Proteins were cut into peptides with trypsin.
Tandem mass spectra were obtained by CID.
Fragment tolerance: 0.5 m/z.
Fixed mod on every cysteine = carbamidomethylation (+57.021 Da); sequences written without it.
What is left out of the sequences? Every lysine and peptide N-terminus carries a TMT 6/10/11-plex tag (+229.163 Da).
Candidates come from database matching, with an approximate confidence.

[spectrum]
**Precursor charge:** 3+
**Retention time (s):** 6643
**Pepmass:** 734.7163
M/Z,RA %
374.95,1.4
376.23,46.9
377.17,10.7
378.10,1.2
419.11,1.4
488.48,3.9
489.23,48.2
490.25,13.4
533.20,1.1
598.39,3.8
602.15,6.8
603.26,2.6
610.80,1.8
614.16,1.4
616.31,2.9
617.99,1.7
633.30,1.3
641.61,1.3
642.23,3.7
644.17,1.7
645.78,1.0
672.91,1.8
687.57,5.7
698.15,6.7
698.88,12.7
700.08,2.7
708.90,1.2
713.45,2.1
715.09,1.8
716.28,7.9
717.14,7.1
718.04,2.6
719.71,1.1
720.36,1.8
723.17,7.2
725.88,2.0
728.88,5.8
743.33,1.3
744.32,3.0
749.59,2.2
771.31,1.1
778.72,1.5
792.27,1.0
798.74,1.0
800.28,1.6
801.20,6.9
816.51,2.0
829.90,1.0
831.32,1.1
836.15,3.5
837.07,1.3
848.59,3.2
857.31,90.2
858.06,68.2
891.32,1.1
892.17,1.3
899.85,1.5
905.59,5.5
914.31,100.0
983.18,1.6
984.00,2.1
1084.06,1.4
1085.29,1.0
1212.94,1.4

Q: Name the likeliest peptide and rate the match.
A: CGPEYFTECLNLIK [confident]

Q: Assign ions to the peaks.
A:
| m/z | ion |
|---|---|
| 376.23 | y1 |
| 377.17 | y1 iso1 |
| 489.23 | y2 |
| 490.25 | y2 iso1 |
| 602.15 | y3 |
| 603.26 | y3 iso1 |
| 716.28 | y4 |
| 836.15 | b5 |
| 837.07 | b5 iso1 |
| 857.31 | b12++ |
| 914.31 | b13++ |